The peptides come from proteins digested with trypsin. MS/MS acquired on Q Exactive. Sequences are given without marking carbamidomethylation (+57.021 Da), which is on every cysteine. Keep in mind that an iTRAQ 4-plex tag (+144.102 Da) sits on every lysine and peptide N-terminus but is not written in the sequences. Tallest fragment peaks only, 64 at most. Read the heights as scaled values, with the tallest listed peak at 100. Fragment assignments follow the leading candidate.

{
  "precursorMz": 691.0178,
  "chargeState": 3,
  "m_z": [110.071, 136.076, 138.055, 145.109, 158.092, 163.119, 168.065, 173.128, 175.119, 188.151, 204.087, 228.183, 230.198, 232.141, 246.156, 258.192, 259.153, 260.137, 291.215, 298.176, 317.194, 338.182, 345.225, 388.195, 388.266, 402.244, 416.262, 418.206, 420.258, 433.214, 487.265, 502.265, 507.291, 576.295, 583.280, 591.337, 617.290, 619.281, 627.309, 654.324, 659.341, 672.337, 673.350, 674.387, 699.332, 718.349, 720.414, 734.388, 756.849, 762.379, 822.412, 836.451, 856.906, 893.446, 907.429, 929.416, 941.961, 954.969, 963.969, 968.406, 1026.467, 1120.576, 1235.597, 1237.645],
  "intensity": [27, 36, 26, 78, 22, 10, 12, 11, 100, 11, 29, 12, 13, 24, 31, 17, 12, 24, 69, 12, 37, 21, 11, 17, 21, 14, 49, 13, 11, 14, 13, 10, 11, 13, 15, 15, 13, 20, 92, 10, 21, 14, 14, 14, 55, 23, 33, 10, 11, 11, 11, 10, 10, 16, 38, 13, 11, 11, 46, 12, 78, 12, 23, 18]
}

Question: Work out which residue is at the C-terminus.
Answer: Arginine [R].

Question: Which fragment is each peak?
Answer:
175.119 → y1 +R
232.141 → y2 +G
583.280 → y5 +STY
929.416 → y9
1026.467 → y10 +P
699.332 → y13 2+ +SQR
756.849 → y14 2+ +D
856.906 → y16 2+ +TV
907.429 → y17 2+ +T
258.192 → b1 +L
674.387 → b5
158.092 → y1-NH3
230.198 → a1
136.076 → immonium Y
145.109 → whole tag

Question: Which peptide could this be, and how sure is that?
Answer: LTTVDSQRPGGMTSTYGR [almost certain]